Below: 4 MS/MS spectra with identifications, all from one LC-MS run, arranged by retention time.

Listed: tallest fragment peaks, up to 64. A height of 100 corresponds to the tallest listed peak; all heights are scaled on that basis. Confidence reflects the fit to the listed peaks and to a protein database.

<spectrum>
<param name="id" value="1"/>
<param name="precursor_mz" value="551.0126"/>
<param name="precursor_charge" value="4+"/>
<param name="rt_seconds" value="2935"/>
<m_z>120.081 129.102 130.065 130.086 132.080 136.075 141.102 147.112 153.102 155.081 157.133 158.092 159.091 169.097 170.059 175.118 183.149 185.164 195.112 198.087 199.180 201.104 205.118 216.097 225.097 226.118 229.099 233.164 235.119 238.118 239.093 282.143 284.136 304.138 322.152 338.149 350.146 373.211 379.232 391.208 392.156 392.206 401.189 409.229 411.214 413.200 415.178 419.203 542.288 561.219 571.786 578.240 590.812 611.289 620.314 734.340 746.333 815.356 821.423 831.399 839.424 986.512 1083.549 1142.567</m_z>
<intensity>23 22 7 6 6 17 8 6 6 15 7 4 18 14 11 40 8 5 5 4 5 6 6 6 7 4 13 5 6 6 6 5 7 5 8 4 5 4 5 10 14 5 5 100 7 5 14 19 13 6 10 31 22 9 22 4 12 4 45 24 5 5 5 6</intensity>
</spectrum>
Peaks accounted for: y1 +R (175.118), y3 +PH (409.229), y3++ (205.118), y5 +SD (611.289), y7 +PL (821.423), y7++ (411.214), y10 +PSH (1142.567), y10++ (571.786), y11++ +P (620.314), b2 +WP (284.136), b3 +M (415.178), b4 +Y (578.240), b6 +PA (746.333), y1-NH3 (158.092), y3-NH3 (392.206), b7-H2O (815.356), int(PA-CO) (141.102), int(PA) (169.097), int(PP) (195.112), int(SQ-H2O) (198.087), int(PM-CO) (201.104), int(SQ) (216.097), int(SH) (225.097), int(QP) (226.118), int(PM) (229.099), int(HP) (235.119), int(PPS) (282.143), int(PSH-H2O) (304.138), int(PSH) (322.152), int(DPH) (350.146), int(PLSD) (413.200), int(PPSH) (419.203), imm. Y (136.075), imm. W (159.091)
Top hit: WPMYPASQPPSHPLSDPHR via the M+1 peak
P(correct): 99%
Mods: none
Bond coverage: 10 of 18
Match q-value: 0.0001
From protein: Zinc finger protein 318 (Znf318, Q99PP2)
Protein positions: 825-843
Residues the ladder does not order: W1-P2, P5-A6, S7-Q8, P10-H12, P13-L14, S15-D16, P17-H18

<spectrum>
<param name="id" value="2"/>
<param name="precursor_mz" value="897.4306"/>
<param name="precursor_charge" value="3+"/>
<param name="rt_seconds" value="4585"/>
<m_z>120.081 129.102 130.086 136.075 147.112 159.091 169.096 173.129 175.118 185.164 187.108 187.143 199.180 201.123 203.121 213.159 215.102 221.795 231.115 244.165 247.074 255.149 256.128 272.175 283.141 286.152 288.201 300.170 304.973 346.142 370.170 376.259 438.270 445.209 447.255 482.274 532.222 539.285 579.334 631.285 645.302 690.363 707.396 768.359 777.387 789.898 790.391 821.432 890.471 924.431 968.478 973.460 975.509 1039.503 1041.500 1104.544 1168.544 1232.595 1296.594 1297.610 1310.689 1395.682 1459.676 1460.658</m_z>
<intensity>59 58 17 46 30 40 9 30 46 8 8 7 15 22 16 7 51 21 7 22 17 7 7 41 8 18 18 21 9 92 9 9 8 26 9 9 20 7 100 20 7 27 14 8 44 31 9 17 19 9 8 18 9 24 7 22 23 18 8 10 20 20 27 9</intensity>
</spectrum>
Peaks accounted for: y1 +R (175.118), y2 +L (288.201), y4 +GH (482.274), y5 +P (579.334), y6 +Q (707.396), y7 +N (821.432), y8 +M(+15.99) (968.478), y9 +A (1039.503), y10 +E (1168.544), y11 +Q (1296.594), y12 +Y (1459.676), y18++ (973.460), b2 +VD (215.102), b3 +M (346.142), b4 +V (445.209), b5 +W (631.285), y6-NH3 (690.363), y9-CH4SO (975.509), y10-CH4SO (1104.544), a2 (187.108), int(IV-CO) (185.164), int(MV-CO) (203.121), int(IV) (213.159), int(MV) (231.115), int(DM) (247.074), int(WI-CO) (272.175), int(QPG) (283.141), int(VW) (286.152), int(WI) (300.170), int(DMVW) (532.222), imm. Y (136.075), imm. W (159.091)
Top hit: VDMVWIVGGSSVYQEAM(+15.99)NQPGHLR via the M+1 peak
P(correct): 99%
Mods: oxidation on M17
Bond coverage: 16 of 23
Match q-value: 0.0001
From protein: Dihydrofolate reductase (Dhfr, P00375)
Protein positions: 110-133
Residues the ladder does not order: V1-D2, V7-V12, G21-H22

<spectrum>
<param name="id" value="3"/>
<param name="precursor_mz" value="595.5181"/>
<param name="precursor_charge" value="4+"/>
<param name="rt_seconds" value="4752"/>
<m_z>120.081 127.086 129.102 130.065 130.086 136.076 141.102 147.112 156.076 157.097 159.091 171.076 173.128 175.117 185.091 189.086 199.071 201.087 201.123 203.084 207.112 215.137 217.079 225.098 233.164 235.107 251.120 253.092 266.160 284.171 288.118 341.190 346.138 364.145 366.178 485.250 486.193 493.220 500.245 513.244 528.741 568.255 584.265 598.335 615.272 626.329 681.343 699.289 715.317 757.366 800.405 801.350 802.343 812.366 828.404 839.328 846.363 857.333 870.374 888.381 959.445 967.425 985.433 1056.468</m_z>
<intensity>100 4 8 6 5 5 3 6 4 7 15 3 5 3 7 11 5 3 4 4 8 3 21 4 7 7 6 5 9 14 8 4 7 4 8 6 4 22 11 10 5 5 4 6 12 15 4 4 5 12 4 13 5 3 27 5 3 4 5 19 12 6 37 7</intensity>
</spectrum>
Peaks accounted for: y1 +K (147.112), y2 +H (284.171), y3++ +E (207.112), y4 +S (500.245), y5 +D (615.272), y6 +W (801.350), y7 +S (888.381), y8 +P (985.433), y8++ (493.220), y9 +A (1056.468), y9++ (528.741), b4 (513.244), b5 +L (626.329), b6 +M (757.366), b7 +A (828.404), b8 +M (959.445), y1-H2O (129.102), y1-NH3 (130.086), y2-H2O (266.160), y7-H2O (870.374), y8-H2O (967.425), y14-H2O++ (802.343), a2 (233.164), a4 (485.250), a5 (598.335), a7 (800.405), int(PS-CO) (157.097), int(PS) (185.091), int(EA) (201.087), int(MA) (203.084), int(DH-CO) (225.098), int(FS) (235.107), int(DH) (253.092), int(SEA) (288.118), int(IDH) (366.178), int(PSWD) (486.193), imm. F (120.081), imm. W (159.091)
Top hit: FIDHLMAMFSEAPSWDSEHK via the M+1 peak
P(correct): 99%
Mods: none
Bond coverage: 14 of 19
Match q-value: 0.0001
From protein: Tetratricopeptide repeat protein 4 (Ttc4, Q8R3H9)
Protein positions: 301-320
Residues the ladder does not order: F1-H4, F9-E11

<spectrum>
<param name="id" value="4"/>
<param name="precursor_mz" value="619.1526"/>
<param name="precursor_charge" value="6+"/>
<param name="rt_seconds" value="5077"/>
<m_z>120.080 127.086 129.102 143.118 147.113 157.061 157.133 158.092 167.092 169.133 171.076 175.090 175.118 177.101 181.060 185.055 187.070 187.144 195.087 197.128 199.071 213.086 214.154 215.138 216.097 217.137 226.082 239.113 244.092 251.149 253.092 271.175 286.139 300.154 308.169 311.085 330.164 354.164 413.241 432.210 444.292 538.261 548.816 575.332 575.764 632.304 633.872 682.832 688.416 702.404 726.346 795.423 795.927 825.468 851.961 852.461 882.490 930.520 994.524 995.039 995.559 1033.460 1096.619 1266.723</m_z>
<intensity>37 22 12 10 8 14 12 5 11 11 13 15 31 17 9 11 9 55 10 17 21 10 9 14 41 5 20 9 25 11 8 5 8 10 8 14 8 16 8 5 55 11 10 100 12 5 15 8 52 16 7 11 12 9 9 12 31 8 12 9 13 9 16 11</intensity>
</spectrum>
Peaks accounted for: y1 +R (175.118), y4 +GVL (444.292), y5 +M (575.332), y6 +L (688.416), y7 +H (825.468), y7++ (413.241), y8 +G (882.490), y10 +TL (1096.619), y10++ (548.816), y12 +GL (1266.723), y12++ (633.872), y13++ +H (702.404), y15++ +AD (795.423), y16++ +I (851.961), y19++ +EGV (994.524), b2 +NE (244.092), y1-NH3 (158.092), y2-NH3 (271.175), b2-H2O (226.082), a2 (216.097), int(HG-CO) (167.092), int(DA) (187.070), int(TL-CO) (187.144), int(HG) (195.087), int(TL-H2O) (197.128), int(TL) (215.138), int(TH) (239.113), int(HL) (251.149), int(DH) (253.092), int(EGV) (286.139), int(LDA) (300.154), int(HGL) (308.169), int(TLD) (330.164), imm. F (120.080), y15++ M+1 (795.927), y16++ M+1 (852.461)
Top hit: NETLDATHLAEFHQIEGVIADHGLTLGHLMGVLR via the M+2 peak
P(correct): 85%
Mods: none
Bond coverage: 13 of 33
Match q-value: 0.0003
From protein: Phenylalanine--tRNA ligase alpha subunit (Farsa, Q8C0C7)
Protein positions: 359-392
Residues the ladder does not order: N1-E2, T3-I15, E16-V18, A20-D21, G23-L24, T25-L26, G31-L33

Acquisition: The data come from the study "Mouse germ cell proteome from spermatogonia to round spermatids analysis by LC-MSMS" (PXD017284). This sample is of Mus musculus origin. Conditions of this sample: material: male germ cells; fraction: fraction 4. The proteins were cleaved with trypsin. Spectra were recorded on Q Exactive HF using HCD fragmentation.